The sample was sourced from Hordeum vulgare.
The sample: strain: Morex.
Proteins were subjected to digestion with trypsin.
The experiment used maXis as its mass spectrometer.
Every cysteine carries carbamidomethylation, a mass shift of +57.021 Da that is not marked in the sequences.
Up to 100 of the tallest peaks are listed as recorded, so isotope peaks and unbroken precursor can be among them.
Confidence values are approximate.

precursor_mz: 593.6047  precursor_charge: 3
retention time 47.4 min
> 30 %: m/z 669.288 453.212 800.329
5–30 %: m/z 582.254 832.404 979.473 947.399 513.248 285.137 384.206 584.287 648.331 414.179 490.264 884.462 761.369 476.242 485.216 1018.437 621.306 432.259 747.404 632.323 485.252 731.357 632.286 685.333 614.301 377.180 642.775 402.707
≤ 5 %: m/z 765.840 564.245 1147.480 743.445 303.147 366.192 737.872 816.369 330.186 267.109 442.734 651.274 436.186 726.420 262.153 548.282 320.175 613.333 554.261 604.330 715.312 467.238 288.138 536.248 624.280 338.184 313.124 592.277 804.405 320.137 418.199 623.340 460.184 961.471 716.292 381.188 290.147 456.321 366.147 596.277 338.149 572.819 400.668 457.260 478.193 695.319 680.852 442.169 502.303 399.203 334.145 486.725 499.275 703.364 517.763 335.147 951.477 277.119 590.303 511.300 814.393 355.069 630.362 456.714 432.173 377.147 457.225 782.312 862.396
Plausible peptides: {"FTVFHEAFMSEYRD": "99%"}
Modified residues: none; Formula: C82H111N19O24S; Calculated mass: 1777.7770 Da; Precursor error: +8.6 ppm; Share of listed intensity explained: 64%; Backbone bonds with an ion: 11 of 13; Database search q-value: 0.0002; Protein match: Alanine aminotransferase 2 (P52894); Species: Hordeum vulgare; Precursor neutral mass: 1777.792 Da
Fragment annotation: [(267.109, "int(HE)"), (285.137, "int(FH)"), (290.147, "y2"), (320.137, "int(HEA-H2O)"), (320.175, "int(YR)"), (330.186, "b3-H2O"), (338.149, "int(HEA)"), (366.147, "int(FMS)"), (381.188, "b6^2+"), (384.206, "int(VFH)"), (400.668, "y6^2+"), (414.179, "int(FHE)"), (436.186, "y3-NH3"), (453.212, "y3"), (485.216, "int(FHEA)"), (485.252, "int(TVFH)"), (513.248, "int(VFHE)"), (536.248, "int(SEYR)"), (564.245, "y4-H2O"), (582.254, "y4"), (604.330, "a5"), (632.323, "b5"), (642.775, "y10^2+"), (651.274, "y5-H2O"), (669.288, "y5"), (761.369, "b6"), (765.840, "y12^2+"), (782.312, "y6-H2O"), (800.329, "y6"), (804.405, "a7"), (814.393, "b7-H2O"), (816.369, "y13^2+"), (832.404, "b7"), (947.399, "y7"), (951.477, "a8"), (961.471, "b8-H2O"), (979.473, "b8"), (1018.437, "y8"), (1147.480, "y9")]